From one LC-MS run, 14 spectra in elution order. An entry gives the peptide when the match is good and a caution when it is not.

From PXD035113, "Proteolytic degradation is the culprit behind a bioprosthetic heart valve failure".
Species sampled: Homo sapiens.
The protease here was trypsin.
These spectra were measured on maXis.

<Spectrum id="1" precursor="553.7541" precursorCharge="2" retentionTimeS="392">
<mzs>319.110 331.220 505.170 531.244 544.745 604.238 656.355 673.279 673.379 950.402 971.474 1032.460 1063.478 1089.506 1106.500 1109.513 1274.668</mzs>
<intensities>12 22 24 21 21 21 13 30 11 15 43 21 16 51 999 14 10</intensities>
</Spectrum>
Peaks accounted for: 1106.500 [precursor], 505.170 [b4], 331.220 [y2], 604.238 [b5], 544.745 [precursor-H2O++], 656.355 [y6-NH3], 319.110 [b2], 673.379 [y6]
Rank 1: [Carbamidomethyl]-C[Carbamidomethyl]TDAVGDRR
Assignment confidence: speculative, 35%
Measured neutral mass: 1105.494 Da

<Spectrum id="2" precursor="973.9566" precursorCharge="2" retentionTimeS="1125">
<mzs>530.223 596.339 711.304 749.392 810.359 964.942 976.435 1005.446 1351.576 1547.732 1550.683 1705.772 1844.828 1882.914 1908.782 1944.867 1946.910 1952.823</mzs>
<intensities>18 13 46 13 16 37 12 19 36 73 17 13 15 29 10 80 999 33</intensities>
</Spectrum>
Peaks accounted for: 1946.910 [precursor], 964.942 [precursor-H2O++], 1351.576 [y12], 1005.446 [y9], 1705.772 [y16], 596.339 [b6]
Rank 1: LQGTPVAQM[Oxidation]TEDAVDAER
Assignment confidence: tentative, 60%
Measured neutral mass: 1945.899 Da

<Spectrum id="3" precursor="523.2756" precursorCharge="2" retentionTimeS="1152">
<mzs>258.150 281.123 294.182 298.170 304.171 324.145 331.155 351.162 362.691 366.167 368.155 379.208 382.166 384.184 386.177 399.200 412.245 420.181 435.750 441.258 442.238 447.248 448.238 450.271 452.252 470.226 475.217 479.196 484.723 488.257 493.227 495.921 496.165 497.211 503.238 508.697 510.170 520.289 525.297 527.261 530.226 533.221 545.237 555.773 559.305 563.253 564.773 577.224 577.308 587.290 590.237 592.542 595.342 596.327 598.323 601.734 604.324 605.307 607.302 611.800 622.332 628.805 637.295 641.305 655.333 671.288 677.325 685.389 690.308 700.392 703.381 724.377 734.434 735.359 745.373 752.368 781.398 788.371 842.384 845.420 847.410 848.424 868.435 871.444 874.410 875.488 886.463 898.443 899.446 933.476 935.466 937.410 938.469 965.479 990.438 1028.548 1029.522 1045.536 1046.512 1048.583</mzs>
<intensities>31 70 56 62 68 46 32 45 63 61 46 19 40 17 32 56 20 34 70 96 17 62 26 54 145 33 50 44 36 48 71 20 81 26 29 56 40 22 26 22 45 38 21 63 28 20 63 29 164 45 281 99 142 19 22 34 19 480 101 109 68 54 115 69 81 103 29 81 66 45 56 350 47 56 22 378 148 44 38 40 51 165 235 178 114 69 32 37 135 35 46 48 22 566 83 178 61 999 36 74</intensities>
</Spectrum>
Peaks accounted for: 605.307 [b4], 752.368 [b5], 724.377 [a5], 871.444 [a6], 577.308 [a4], 899.446 [b6], 441.258 [y3], 703.381 [y5], 735.359 [b5-NH3], 294.182 [y2], 587.290 [b4-H2O], 604.324 [y4], 442.238 [b3]
Rank 1: E[Carbamidomethyl]RVYFFK
Assignment confidence: speculative, 30%
Measured neutral mass: 1044.537 Da

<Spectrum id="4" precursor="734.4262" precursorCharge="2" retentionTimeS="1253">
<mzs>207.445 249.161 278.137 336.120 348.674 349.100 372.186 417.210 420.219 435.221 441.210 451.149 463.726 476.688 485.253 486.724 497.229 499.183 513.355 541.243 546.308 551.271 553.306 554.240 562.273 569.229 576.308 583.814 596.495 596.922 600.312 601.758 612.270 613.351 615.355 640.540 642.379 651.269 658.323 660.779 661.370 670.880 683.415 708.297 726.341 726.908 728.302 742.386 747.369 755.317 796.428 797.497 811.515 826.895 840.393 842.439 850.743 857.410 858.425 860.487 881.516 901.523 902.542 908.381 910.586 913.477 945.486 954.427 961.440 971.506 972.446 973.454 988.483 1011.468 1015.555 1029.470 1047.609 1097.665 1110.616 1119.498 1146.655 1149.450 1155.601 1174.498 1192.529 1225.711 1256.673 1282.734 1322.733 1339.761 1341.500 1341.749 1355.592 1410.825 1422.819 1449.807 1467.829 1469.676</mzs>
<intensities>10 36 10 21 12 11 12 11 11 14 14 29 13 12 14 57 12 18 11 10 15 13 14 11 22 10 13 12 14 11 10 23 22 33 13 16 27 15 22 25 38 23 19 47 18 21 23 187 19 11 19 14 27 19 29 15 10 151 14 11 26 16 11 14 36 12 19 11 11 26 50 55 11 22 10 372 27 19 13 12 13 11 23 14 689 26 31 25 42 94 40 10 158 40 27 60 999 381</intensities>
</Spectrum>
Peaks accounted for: 1339.761 [y11], 1322.733 [y11-NH3], 661.370 [b11++], 910.586 [y8], 811.515 [y7], 1282.734 [y10], 372.186 [b3], 513.355 [y4], 541.243 [b4-NH3]
Rank 1: KGE[Carbamidomethyl]WVALNPLRK
Assignment confidence: speculative, 35%
Measured neutral mass: 1466.838 Da

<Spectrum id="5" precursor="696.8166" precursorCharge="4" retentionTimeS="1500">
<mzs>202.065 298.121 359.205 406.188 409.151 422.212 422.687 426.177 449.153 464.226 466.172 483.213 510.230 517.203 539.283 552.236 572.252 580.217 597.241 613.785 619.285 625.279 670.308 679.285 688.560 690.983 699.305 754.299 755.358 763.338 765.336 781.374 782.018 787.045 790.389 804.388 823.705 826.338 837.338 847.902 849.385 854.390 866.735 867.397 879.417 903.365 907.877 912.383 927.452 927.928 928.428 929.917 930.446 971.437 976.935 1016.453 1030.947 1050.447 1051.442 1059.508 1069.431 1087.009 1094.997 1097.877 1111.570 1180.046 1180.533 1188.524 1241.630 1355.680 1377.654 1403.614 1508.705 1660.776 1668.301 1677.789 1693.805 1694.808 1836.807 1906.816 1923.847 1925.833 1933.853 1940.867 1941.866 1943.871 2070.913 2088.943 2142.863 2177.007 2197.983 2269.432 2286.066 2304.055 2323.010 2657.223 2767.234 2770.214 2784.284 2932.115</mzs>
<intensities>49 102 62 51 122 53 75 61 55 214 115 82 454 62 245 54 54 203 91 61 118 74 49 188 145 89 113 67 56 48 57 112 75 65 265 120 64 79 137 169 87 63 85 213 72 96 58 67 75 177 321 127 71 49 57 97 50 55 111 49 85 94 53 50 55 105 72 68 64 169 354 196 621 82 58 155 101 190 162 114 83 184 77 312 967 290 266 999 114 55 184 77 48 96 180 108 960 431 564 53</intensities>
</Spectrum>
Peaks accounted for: 2088.943 [y17], 1941.866 [y16], 1508.705 [y12], 1377.654 [y11], 928.428 [y15++ M+1], 2070.913 [y17-H2O], 790.389 [y6], 539.283 [y4], 464.226 [y7++], 580.217 [b5-NH3], 1694.808 [y14], 679.285 [b6-NH3], 927.928 [y15++], 847.902 [y14++], 1836.807 [y15-H2O], 1677.789 [y14-NH3], 837.338 [b14++], 409.151 [b3-NH3], 804.388 [y13++], 466.172 [b4-NH3], 1180.046 [y20++], 298.121 [b2-NH3], 597.241 [b5], 866.735 [y22+++], 1923.847 [y16-H2O], 826.338 [b7-NH3], 927.452 [y7], 912.383 [b8-H2O], 426.177 [b3], 1111.570 [y9], 552.236 [internal HNHY], 971.437 [y16++]
Rank 1: WQQ[Ammonia-loss]GNVFSC[Carbamidomethyl]SVMHEALHNHYTQK
Assignment confidence: tentative, 40%
Also possible: WQ[Ammonia-loss]QGNVFSC[Carbamidomethyl]SVMHEALHNHYTQK (speculative, 35%)
Measured neutral mass: 2783.237 Da

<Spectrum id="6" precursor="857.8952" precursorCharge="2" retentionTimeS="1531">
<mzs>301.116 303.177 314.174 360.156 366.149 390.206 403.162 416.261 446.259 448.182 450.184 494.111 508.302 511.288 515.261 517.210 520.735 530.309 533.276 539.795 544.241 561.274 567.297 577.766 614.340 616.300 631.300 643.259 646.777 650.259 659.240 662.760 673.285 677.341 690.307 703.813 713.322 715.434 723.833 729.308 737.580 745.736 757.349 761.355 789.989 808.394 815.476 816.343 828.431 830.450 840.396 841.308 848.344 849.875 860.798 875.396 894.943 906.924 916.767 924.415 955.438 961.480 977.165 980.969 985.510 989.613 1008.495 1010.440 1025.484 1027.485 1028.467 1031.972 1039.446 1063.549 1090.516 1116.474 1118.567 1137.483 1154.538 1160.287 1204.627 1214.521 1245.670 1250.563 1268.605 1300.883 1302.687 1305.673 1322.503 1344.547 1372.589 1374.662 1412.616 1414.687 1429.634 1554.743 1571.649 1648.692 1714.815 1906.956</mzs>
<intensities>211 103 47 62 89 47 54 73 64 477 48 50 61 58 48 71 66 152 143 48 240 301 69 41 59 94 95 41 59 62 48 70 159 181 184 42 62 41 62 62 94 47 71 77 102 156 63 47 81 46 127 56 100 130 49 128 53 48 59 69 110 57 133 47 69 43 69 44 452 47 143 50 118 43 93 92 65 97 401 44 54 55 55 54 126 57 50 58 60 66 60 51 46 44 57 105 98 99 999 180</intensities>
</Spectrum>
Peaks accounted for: 448.182 [b4], 1025.484 [y8], 1154.538 [y9], 561.274 [b5], 301.116 [b3], 690.307 [b6], 677.341 [y5], 530.309 [y4], 533.276 [a5], 875.396 [b8], 840.396 [y6], 303.177 [y2], 1137.483 [y9-NH3], 761.355 [b7], 416.261 [y3], 961.480 [y8-CH4SO], 1250.563 [y10-NH3], 314.174 [internal LEA], 390.206 [internal FLE], 1412.616 [b12], 1414.687 [y11], 577.766 [y9++]
Rank 1: [Carbamidomethyl]-AGDFLEANYM[Oxidation]NLQR
Assignment confidence: tentative, 60%
Also possible: AGD[Carbamidomethyl]FLEANYM[Oxidation]NLQR (speculative, 10%)
Measured neutral mass: 1713.776 Da

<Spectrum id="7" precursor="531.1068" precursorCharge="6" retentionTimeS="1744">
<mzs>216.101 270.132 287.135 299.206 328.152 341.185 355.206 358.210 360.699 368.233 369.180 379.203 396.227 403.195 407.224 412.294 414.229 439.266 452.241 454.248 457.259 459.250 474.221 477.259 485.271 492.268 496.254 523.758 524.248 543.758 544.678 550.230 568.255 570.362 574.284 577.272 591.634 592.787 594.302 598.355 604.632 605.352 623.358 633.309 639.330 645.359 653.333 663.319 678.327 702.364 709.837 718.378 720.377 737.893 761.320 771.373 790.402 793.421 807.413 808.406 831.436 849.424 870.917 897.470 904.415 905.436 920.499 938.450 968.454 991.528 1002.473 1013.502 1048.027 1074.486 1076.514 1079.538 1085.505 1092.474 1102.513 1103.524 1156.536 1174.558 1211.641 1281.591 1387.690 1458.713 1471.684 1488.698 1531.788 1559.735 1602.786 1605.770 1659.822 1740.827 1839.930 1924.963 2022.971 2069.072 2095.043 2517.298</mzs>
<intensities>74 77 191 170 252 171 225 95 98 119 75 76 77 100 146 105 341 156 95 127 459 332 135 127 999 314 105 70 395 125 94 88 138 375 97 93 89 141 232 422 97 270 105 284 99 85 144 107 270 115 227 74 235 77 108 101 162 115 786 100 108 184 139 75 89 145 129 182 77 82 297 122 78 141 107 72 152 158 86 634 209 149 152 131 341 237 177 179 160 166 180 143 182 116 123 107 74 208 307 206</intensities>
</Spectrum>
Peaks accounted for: 485.271 [b5], 807.413 [y7], 598.355 [b6], 570.362 [a6], 414.229 [b4], 492.268 [y4], 605.352 [y5], 720.377 [y6], 355.206 [y3], 287.135 [internal TNA], 299.206 [b3], 790.402 [y22+++], 407.224 [b8++], 920.499 [y8], 702.364 [y6-H2O], 831.436 [y15++], 360.699 [y6++], 452.241 [y8-NH3++], 991.528 [y9], 396.227 [b4-H2O], 897.470 [b26+++]
Rank 1: KVADALTNAVAHVDDM[Carbamidomethyl]PNALSALSDLHAHK
Assignment confidence: speculative, 15%
Also possible: KVADALTNAVAH[Carbamidomethyl]VDDMPNALSALSDLHAHK (speculative, 15%)
Measured neutral mass: 3180.597 Da

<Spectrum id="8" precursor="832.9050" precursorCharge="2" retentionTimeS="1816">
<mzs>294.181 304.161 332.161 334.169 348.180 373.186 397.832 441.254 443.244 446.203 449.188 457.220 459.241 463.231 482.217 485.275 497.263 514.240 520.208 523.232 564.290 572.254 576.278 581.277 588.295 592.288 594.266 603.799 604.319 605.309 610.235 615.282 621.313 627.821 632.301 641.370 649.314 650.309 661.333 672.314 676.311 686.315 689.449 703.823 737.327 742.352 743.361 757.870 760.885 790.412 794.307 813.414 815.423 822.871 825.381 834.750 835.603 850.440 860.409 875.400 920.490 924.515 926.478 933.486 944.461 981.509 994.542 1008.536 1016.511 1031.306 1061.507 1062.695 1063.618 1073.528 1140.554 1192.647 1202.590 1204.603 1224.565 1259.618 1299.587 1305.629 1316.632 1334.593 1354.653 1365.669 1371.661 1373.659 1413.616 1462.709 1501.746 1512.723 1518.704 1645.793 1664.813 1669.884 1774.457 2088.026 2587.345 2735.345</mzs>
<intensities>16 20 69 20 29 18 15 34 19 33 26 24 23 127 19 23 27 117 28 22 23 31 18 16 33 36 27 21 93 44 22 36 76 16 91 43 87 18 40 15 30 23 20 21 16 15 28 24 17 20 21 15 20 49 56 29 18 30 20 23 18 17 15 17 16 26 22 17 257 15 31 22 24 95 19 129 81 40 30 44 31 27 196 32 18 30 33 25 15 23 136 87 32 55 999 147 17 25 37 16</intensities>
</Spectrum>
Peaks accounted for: 1664.813 [precursor], 1016.511 [y8], 1316.632 [y10], 1501.746 [y11], 463.231 [b3], 604.319 [y4], 649.314 [b4], 1202.590 [y9], 621.313 [a4], 332.161 [b2-NH3], 441.254 [y3], 446.203 [b3-NH3], 1518.704 [b11], 1299.587 [y10-NH3], 1061.507 [b8], 1224.565 [b9], 686.315 [b10++], 875.400 [b6], 790.412 [y6], 650.309 [y10-NH3++], 294.181 [y2]
Rank 1: YK[Carbamidomethyl]NWPESVYFFK
Assignment confidence: fair, 70%
Also possible: [Carbamidomethyl]-YKNWPESVYFFK (speculative, 5%)
Measured neutral mass: 1663.795 Da

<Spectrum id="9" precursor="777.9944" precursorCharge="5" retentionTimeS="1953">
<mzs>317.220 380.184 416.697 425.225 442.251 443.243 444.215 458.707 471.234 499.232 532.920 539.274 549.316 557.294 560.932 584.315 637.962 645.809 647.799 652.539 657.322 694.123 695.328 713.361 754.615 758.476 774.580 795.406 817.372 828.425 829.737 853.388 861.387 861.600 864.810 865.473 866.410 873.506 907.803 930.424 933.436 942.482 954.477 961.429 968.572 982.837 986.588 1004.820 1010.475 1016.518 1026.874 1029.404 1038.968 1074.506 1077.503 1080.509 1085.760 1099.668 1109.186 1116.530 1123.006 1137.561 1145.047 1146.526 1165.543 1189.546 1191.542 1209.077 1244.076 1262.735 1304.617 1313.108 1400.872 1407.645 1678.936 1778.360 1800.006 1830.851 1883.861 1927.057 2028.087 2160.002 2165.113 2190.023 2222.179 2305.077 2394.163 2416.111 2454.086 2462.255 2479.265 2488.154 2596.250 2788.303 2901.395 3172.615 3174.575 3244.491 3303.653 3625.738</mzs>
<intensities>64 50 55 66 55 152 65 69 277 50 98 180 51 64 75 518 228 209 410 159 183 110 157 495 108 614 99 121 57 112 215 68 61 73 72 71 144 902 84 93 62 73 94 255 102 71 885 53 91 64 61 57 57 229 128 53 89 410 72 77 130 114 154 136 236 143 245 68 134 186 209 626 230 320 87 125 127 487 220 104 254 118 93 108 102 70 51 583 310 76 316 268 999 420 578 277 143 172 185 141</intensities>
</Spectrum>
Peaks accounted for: 873.506 [y9], 986.588 [y10], 758.476 [y8], 2416.111 [b21], 584.315 [b5], 713.361 [b6], 1099.668 [y11], 647.799 [b11++], 2479.265 [y23], 471.234 [b4], 2028.087 [y19], 1165.543 [b10], 1262.735 [y12], 695.328 [b12-H2O++], 1244.076 [b22++], 1927.057 [y18], 968.572 [y10-H2O], 2222.179 [y21], 774.580 [precursor-NH3^5], 1010.475 [b9-H2O], 907.803 [y25+++], 2462.255 [y23-NH3], 317.220 [y3], 861.387 [b15++]
Rank 1: SFVHLEPMSHELPC[Carbamidomethyl]GHTQTVQAHYILN[Deamidated]GGTLLGLK
Assignment confidence: firm, 99%
Mods: carbamidomethylation on C14 and deamidation on N27; Elemental formula: C173H269N47O51S2; Measured neutral mass: 3884.936 Da; Order not shown by the fragments: S1-H4, P7-H10, P13-C14, Q18-Q21, G28-L32, G33-K35

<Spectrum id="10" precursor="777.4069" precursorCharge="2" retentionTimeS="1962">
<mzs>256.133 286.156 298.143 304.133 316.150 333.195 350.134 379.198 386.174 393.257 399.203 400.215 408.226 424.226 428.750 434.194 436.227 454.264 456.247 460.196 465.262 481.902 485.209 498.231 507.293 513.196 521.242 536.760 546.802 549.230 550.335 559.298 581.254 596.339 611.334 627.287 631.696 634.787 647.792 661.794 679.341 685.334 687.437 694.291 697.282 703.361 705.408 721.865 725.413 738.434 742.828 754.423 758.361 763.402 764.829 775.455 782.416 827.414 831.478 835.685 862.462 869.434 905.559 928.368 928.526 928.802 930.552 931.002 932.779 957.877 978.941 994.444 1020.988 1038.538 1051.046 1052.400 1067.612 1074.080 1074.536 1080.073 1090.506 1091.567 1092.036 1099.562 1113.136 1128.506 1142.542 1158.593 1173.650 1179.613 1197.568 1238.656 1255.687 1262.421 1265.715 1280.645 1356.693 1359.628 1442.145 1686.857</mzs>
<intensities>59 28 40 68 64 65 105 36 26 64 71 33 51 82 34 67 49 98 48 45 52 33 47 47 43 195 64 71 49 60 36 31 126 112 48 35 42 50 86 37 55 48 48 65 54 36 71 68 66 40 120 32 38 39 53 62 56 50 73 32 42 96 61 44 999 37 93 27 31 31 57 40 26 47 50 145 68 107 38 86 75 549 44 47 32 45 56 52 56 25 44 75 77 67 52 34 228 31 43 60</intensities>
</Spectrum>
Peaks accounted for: 928.526 [y9], 1091.567 [y10], 513.196 [internal SDFY], 350.134 [internal SDF], 1238.656 [y11], 831.478 [y8], 333.195 [y2], 316.150 [b3], 456.247 [y9-NH3++], 298.143 [b3-H2O]
Rank 1: ISDFYPGAVTVAWK
Assignment confidence: speculative, 35%
Measured neutral mass: 1552.799 Da

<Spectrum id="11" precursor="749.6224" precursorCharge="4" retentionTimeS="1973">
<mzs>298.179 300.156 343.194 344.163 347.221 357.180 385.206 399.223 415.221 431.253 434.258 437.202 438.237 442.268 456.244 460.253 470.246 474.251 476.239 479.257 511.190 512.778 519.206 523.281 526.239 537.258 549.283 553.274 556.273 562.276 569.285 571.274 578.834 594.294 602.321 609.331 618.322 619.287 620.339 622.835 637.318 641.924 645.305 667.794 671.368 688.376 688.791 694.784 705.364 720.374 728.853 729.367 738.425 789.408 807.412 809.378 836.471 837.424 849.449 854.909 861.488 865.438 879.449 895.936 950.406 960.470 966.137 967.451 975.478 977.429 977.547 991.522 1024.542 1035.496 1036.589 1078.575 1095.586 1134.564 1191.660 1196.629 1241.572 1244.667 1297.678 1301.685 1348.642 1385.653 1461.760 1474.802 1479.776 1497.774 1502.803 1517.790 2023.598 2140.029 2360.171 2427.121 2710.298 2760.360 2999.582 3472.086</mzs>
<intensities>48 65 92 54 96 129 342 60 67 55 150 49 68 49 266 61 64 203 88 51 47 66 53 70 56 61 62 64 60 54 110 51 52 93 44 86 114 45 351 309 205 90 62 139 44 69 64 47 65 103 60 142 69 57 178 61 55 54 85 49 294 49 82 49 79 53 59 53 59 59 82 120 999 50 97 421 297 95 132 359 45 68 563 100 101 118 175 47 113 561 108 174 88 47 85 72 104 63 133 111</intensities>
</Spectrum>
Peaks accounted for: 1078.575 [y10], 622.835 [y12-H2O++], 807.412 [y7], 1191.660 [y11], 357.180 [b4], 991.522 [y9], 2710.298 [y26], 720.374 [y6], 1244.667 [y12-H2O], 966.137 [y28+++], 975.478 [y18++], 789.408 [y7-H2O], 1035.496 [y19-NH3++], 2140.029 [y20-H2O]
Rank 1: VADALTN[Ammonia-loss]AVAHVDDM[Oxidation]PNALSALSDLHAHK
Assignment confidence: speculative, 25%
Also possible: VADALTNAVAHVDDM[Oxidation]PN[Ammonia-loss]ALSALSDLHAHK (speculative, 10%)
Measured neutral mass: 2994.460 Da

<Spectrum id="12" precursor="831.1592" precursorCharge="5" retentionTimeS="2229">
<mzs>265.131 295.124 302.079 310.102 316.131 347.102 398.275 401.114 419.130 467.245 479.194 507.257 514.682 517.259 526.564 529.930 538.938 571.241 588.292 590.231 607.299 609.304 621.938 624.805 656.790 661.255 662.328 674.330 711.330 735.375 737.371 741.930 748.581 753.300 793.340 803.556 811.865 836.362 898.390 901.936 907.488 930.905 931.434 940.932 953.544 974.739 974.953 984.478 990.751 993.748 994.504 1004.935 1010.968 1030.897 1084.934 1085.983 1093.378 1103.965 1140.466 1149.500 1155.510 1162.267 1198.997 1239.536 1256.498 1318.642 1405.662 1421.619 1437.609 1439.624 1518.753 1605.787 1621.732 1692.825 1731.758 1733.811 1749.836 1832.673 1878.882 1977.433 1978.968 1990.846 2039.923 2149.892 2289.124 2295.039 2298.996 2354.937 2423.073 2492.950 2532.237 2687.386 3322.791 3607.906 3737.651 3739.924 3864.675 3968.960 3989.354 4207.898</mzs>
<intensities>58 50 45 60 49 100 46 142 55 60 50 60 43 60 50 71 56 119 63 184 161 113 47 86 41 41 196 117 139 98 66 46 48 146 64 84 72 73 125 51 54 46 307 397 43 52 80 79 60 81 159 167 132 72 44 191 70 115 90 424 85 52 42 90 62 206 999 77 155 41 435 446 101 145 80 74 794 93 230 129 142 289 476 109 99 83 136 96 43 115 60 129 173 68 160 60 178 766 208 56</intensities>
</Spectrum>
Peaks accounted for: no assignments
Rank 1: not identified
Measured neutral mass: 4150.760 Da

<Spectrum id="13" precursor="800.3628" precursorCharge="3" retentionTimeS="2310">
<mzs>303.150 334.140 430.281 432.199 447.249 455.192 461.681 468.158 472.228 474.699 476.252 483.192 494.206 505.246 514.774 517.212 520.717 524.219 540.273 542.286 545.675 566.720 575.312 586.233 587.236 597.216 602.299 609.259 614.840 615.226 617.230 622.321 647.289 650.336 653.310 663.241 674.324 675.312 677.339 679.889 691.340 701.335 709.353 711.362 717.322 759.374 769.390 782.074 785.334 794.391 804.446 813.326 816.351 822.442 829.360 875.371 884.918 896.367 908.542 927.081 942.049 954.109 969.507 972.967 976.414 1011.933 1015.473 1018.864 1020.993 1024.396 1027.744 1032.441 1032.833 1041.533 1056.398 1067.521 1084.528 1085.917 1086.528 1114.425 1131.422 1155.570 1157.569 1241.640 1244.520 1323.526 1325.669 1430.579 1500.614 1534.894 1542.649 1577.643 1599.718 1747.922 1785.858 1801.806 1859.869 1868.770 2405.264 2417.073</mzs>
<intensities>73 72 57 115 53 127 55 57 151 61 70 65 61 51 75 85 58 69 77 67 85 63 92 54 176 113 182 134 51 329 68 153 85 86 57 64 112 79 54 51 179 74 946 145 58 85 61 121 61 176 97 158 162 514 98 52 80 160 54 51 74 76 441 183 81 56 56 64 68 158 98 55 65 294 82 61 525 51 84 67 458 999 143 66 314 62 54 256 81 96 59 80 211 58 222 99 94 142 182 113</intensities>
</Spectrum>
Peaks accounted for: 1155.570 [y10], 709.353 [y6], 1084.528 [y9], 822.442 [y7], 1131.422 [b10], 969.507 [y8], 615.226 [b5], 1244.520 [b11], 1430.579 [b13], 691.340 [y6-H2O], 896.367 [b8-H2O], 813.326 [b7], 622.321 [y5], 455.192 [b4], 597.216 [b5-H2O], 517.212 [internal PTTC[Carbamidomethyl]G], 1056.398 [b9-H2O], 1577.643 [b14], 303.150 [y5-NH3++], 334.140 [internal ADF], 476.252 [y8-H2O++], 785.334 [a7], 1067.521 [y9-NH3], 468.158 [internal GSYC[Carbamidomethyl]], 1325.669 [y12]
Rank 1: FGSYC[Carbamidomethyl]PTTC[Carbamidomethyl]GIADFLST[Dehydrated]YQTK
Assignment confidence: tentative, 45%
Also possible: FGSYC[Carbamidomethyl]PTTC[Carbamidomethyl]GIADFLSTYQT[Dehydrated]K (tentative, 45%)
Measured neutral mass: 2398.067 Da

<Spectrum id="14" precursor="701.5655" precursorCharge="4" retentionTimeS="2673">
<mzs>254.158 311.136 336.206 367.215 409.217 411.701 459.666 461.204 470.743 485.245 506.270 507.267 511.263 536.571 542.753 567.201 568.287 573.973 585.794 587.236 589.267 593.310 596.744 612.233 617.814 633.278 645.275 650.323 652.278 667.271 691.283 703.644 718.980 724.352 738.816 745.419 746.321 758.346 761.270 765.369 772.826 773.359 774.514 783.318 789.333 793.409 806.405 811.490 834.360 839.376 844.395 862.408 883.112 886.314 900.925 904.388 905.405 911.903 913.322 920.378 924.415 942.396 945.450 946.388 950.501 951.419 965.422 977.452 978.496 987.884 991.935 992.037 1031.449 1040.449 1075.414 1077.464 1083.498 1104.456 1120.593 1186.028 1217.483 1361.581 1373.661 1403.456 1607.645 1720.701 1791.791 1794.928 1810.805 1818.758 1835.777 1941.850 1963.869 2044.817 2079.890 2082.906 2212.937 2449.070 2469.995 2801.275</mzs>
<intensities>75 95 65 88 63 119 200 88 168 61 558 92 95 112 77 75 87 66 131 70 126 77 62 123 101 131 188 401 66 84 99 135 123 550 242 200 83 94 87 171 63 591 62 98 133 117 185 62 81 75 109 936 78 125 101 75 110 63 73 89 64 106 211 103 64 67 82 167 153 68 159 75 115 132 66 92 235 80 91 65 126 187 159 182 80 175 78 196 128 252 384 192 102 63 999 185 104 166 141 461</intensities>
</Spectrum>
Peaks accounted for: 2079.890 [y18], 862.408 [y8], 506.270 [y4], 724.352 [b6], 650.323 [y6], 1835.777 [y16], 1818.758 [y16-NH3], 1941.850 [b16], 2449.070 [b22-NH3], 991.935 [y17++], 1040.449 [y18++], 1810.805 [b15-NH3], 1217.483 [b10-NH3], 1031.449 [y18-H2O++], 905.405 [b15-H2O++], 844.395 [y8-H2O], 691.283 [b11++], 311.136 [b2], 1077.464 [b18++], 593.310 [b5], 409.217 [y3]
Rank 1: YFKPGMPFDLM[Oxidation]VFVTNPDGSPAYR and a calcium ion in place of two protons (+37.947 Da), position not fixed by the fragments
Assignment confidence: tentative, 40%
Measured neutral mass: 2802.233 Da